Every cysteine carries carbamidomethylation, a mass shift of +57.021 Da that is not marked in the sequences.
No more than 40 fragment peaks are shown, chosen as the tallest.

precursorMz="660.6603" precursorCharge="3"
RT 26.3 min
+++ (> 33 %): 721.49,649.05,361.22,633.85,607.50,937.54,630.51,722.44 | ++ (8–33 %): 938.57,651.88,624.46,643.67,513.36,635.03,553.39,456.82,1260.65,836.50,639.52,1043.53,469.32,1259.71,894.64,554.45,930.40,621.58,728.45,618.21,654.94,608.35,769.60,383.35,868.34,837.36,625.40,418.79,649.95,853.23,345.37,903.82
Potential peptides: {"M(ox)KEFNYTITDPAGIHAR": 0.99}
Chemical formula: C87H134N24O27S | Theoretical neutral mass: 1978.9571 Da | Precursor mass error: +1.0 ppm | Bond coverage: 10 of 16 | Precursor neutral mass: 1978.959 Da | Order not shown by the fragments: M1-K2, E3-T7, G13-I14
Peak identities:
721.49 → y7
649.05 → y12-H2O^2
361.22 → y7^2
937.54 → y9
630.51 → b10^2
722.44 → y7+i
938.57 → y9+i
624.46 → y6
513.36 → b8-H2O^2
553.39 → y5
836.50 → y8
1043.53 → b8
469.32 → y9^2
1259.71 → b10
894.64 → b16-H2O^2
930.40 → b7
621.58 → b10-H2O^2
654.94 → prec-H2O^3
383.35 → y3
868.34 → b15^2
837.36 → y8+i
625.40 → y6+i
418.79 → y8^2
853.23 → y15^2
903.82 → b16^2

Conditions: Origin (species): Eubacterium limosum. Cells lysed (RIPA, urea/thiourea), TCA precipitated, reduced, alkylated, trypsin digested; online 2D LC (high-pH C18 in 8 fractions, then low-pH C18) on Orbitrap Fusion, data-dependent MS/MS. Recorded for this sample: strain: ATCC 8486; genome: CP019962.1; material: cells; treatment: gamma-butyrobetaine as growth substrate; dose: 50 mM; medium: defined anaerobic low salt medium. Digestion: trypsin. Recorded on Orbitrap Fusion. Fragment masses are of low resolution, good to about 0.5 m/z.